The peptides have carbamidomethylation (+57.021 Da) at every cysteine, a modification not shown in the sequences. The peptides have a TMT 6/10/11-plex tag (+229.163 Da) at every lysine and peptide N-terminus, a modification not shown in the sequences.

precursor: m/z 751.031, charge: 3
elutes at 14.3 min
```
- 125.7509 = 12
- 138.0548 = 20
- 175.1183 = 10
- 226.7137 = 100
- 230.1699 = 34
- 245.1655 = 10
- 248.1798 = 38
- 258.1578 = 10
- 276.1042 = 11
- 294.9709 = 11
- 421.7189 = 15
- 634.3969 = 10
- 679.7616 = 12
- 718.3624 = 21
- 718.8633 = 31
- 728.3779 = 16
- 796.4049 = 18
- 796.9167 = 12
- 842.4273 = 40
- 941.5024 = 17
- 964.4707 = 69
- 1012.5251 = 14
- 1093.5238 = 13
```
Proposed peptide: QQNQGGVAM[Oxidation]GAPAFQGGMTR, 90%
Mods: oxidation on M9
Cleavages seen: 7 of 19
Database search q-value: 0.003
Measured neutral mass: 2250.071 Da
Order not shown by the fragments: Q1-Q4, M9-A11, P12-A13, F14-T19
Labelled peaks: 175.1183 is y1, 230.1699 is cleaved tag, 258.1578 is y2-H2O, 276.1042 is int. AM[Oxidation]G, 728.3779 is b4, 796.4049 is y7, 842.4273 is b6, 941.5024 is b7, 964.4707 is y9, 1012.5251 is b8

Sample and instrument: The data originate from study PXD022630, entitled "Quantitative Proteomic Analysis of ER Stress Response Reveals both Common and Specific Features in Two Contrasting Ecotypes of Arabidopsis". Source species: Arabidopsis thaliana. The protease used was trypsin. Fragmentation by HCD; spectra measured on Q Exactive.